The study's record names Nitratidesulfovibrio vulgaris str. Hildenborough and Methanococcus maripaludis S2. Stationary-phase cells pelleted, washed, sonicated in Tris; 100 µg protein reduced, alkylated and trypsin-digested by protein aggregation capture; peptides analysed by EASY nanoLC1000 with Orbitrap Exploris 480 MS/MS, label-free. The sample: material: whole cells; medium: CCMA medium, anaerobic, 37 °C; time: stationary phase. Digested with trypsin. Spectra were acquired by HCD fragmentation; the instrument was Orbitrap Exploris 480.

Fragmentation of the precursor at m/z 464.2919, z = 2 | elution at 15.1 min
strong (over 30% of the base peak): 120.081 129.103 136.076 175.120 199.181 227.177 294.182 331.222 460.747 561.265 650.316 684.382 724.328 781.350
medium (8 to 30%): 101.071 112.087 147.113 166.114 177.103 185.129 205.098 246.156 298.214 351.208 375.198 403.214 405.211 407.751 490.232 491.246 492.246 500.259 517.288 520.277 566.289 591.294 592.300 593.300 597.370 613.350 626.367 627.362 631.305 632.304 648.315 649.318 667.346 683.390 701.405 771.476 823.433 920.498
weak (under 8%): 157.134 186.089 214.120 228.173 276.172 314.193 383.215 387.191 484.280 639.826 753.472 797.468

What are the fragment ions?
y1	175.120
y2	331.222
y4	517.288
y6	701.405
y6++	351.208
y7++	407.751
b2	227.177
b3	298.214
b6	597.370
b7	753.472
y2-NH3	314.193
y4-NH3	500.259
y5-NH3	613.350
y6-NH3	684.382
y7-NH3	797.468
a2	199.181
immonium R-NH3	112.087

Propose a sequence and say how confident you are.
{"LLALADRR": "confident"}
Looks chimeric with: FGYADEAR (2+), giving b2 205.098, y2 246.156, y3 375.198, y4 490.232, y5 561.265, y6 724.328, y7 781.350